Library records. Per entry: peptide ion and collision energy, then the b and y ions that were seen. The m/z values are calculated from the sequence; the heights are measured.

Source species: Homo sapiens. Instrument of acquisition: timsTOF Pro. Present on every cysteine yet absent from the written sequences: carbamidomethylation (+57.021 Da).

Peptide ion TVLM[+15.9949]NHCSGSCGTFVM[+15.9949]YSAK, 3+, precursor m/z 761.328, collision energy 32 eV
468.245	69	y4
615.281	68	y5
711.284	75	b13(2+)
714.349	100	y6
861.417	51	y7
959.407	16	b8
962.465	39	y8
984.889	51	y17(2+)
1016.429	99	b9
1019.487	52	y9
1032.918	56	b18(2+)
1041.431	86	y18(2+)
1103.461	62	b10
1179.517	73	y10
1266.549	17	y11
1410.603	68	y13
1421.561	54	b13

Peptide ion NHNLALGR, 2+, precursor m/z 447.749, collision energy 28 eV
345.224	46	y3
366.152	21	b3
416.262	27	y4
529.346	17	y5
643.389	100	y6
720.379	13	b7

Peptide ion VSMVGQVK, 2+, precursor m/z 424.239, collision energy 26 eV
374.240	60	y3
431.261	63	y4
530.330	84	y5
602.297	90	b6
661.370	100	y6
748.402	73	y7